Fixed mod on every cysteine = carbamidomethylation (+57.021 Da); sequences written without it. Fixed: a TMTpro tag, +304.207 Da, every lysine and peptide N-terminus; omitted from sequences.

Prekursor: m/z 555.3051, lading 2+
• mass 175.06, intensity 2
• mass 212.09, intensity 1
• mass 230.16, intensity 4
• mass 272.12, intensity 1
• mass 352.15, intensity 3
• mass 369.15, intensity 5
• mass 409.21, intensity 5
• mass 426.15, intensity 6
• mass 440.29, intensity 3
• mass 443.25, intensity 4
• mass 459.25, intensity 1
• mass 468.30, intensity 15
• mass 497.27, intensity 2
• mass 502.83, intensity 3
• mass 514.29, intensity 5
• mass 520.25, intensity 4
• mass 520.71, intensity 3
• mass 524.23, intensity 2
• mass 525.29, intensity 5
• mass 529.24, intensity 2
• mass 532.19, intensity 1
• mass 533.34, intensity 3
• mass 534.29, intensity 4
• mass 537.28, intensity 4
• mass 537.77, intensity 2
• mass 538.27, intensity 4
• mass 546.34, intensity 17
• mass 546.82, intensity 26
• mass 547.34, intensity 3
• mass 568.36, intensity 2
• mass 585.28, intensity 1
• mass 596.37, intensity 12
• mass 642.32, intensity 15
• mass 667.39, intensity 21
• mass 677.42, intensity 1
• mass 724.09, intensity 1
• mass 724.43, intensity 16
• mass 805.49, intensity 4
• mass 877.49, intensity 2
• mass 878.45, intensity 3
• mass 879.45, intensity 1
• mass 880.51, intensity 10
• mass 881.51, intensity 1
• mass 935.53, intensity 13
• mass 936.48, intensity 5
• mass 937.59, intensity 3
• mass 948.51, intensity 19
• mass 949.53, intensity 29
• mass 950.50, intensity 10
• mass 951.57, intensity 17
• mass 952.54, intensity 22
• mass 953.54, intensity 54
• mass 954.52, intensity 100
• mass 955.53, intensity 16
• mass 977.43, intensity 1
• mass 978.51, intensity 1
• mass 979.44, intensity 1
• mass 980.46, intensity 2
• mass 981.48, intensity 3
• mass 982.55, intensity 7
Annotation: y(1) at 175.06, y(3)-NH3 at 369.15, y(4)-NH3 at 426.15, a(1) at 440.29, y(4) at 443.25, b(1) at 468.30, y(5) at 514.29, b(2) at 525.29, precursor-H2O^2 at 546.34, b(3) at 596.37, y(7) at 642.32, b(4) at 667.39, b(5) at 724.43, b(7) at 935.53, b(7)+i at 936.48
Putative peptide: YGAAGPNR
P(correct): 99%
Precursor mass error: +0.6 ppm | Intensity explained: 27% | Bond coverage: 6 of 7 | Source protein: Putative NLP/P60 family protein (Putative secreted protein) (KY5_0375, A0A291Q1J0) | Observed mass: 1108.596 Da | Stretches of unproven order: P6-N7

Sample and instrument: Material from Streptomyces formicae was analysed. Sample details: material: whole-cell biomass; medium: SFM agar; time: 5 days growth. Proteins were digested with trypsin. The measurements used Orbitrap Eclipse as the mass spectrometer and CID for fragmentation. The fragment scans are low resolution (about ±0.5 m/z).